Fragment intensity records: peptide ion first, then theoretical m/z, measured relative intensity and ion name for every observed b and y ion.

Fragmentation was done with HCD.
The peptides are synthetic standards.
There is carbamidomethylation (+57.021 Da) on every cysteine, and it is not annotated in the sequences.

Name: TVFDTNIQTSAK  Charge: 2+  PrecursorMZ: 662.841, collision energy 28
147.113 20 y(1)
201.123 450 b(2)
218.150 20 y(2)
305.182 50 y(3)
348.192 30 b(3)
406.230 110 y(4)
431.735 20 y(8)^2
463.219 20 b(4)
534.288 160 y(5)
562.783 90 y(10)^2
564.266 10 b(5)
647.372 100 y(6)
761.415 130 y(7)
791.393 10 b(7)
862.463 270 y(8)
977.490 360 y(9)
1107.532 40 b(10)
1124.558 999 y(10)

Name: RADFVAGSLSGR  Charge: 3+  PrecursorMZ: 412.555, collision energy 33
175.119 120 y(1)
216.632 20 y(4)^2
232.140 70 y(2)
295.158 20 b(5)^2
319.172 430 y(3)
330.677 20 b(6)^2
343.172 699 b(3)
432.257 200 y(4)
490.241 999 b(4)
504.759 60 y(10)^2
519.289 170 y(5)
576.310 539 y(6)
589.309 490 b(5)
647.347 450 y(7)
660.346 80 b(6)
717.368 80 b(7)
804.400 40 b(8)

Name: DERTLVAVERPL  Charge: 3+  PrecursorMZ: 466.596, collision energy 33
132.102 60 y(1)
229.155 180 y(2)
245.077 20 b(2)
251.616 30 b(4)^2
307.187 110 y(5)^2
308.158 40 b(5)^2
342.706 10 y(6)^2
357.693 20 b(6)^2
385.256 170 y(3)
393.211 10 b(7)^2
401.178 50 b(3)
502.226 250 b(4)
514.298 999 y(4)
577.356 30 y(10)^2
585.317 20 b(10)^2
613.367 689 y(5)
615.310 919 b(5)
684.404 929 y(6)
714.378 400 b(6)
783.472 80 y(7)
785.415 250 b(7)

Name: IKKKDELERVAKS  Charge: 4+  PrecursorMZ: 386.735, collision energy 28
106.050 130 y(1)
234.145 30 y(2)
242.186 20 b(2)
249.692 30 b(4)^2
280.679 20 y(5)^2
305.182 10 y(3)
307.205 50 b(5)^2
345.201 20 y(6)^2
371.727 20 b(6)^2
380.896 20 b(9)^3
392.219 10 y(10)^3
401.743 60 y(7)^2
404.250 10 y(4)
428.269 20 b(7)^2
434.917 330 y(11)^3
437.598 70 b(11)^3
466.264 150 y(8)^2
477.616 999 y(12)^3
480.296 70 b(12)^3
523.777 80 y(9)^2
587.825 180 y(10)^2
651.872 100 y(11)^2
655.893 30 b(11)^2
689.394 20 y(6)

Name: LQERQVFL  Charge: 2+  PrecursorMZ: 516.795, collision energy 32
132.102 280 y(1)
242.150 150 b(2)
279.170 420 y(2)
328.180 170 b(5)^2
377.714 70 b(6)^2
451.248 60 b(7)^2
460.253 20 y(7)^2
527.294 100 b(4)
655.352 500 b(5)
662.398 90 y(5)
754.421 999 b(6)
791.441 559 y(6)
901.489 310 b(7)
919.500 210 y(7)

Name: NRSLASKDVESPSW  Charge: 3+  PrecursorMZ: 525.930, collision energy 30
205.097 999 y(1)
271.151 50 b(2)
292.129 230 y(2)
358.183 40 b(3)
389.182 250 y(3)
436.733 200 b(8)^2
471.267 220 b(4)
476.214 40 y(4)
486.267 140 b(9)^2
542.305 360 b(5)
550.788 200 b(10)^2
594.304 549 b(11)^2
629.337 290 b(6)
642.831 210 b(12)^2
686.347 719 b(13)^2
731.370 30 y(13)^2
757.432 50 b(7)
872.458 80 b(8)
1100.569 50 b(10)
1187.601 40 b(11)

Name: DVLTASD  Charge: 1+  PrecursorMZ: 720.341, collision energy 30
134.045 73 y(1)
215.103 581 b(2)
221.077 563 y(2)
292.114 127 y(3)
328.187 908 b(3)
393.162 745 y(4)
429.234 999 b(4)
500.271 490 b(5)
506.246 454 y(5)
587.304 454 b(6)

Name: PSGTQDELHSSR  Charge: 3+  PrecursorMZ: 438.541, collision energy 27
175.119 40 y(1)
185.092 140 b(2)
242.114 20 b(3)
243.625 190 y(4)^2
262.151 60 y(2)
300.167 110 y(5)^2
343.161 20 b(4)
349.183 350 y(3)
364.688 70 y(6)^2
422.201 40 y(7)^2
471.220 30 b(5)
483.220 30 b(9)^2
486.242 509 y(4)
536.755 150 y(9)^2
565.265 460 y(10)^2
570.252 10 b(11)^2
586.247 100 b(6)
599.326 160 y(5)
608.781 999 y(11)^2
715.289 80 b(7)
728.369 110 y(6)
828.373 30 b(8)
843.396 200 y(7)
971.454 60 y(8)

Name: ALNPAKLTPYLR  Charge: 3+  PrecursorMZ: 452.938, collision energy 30
175.119 140 y(1)
185.128 430 b(2)
274.663 240 y(4)^2
288.203 70 y(2)
299.171 80 b(3)
445.777 150 y(7)^2
451.266 150 y(3)
453.774 350 b(9)^2
481.295 80 y(8)^2
529.821 559 y(9)^2
548.319 999 y(4)
586.843 310 y(10)^2
643.385 20 y(11)^2
649.367 509 y(5)
708.440 40 b(7)
762.451 639 y(6)
890.546 280 y(7)
961.583 150 y(8)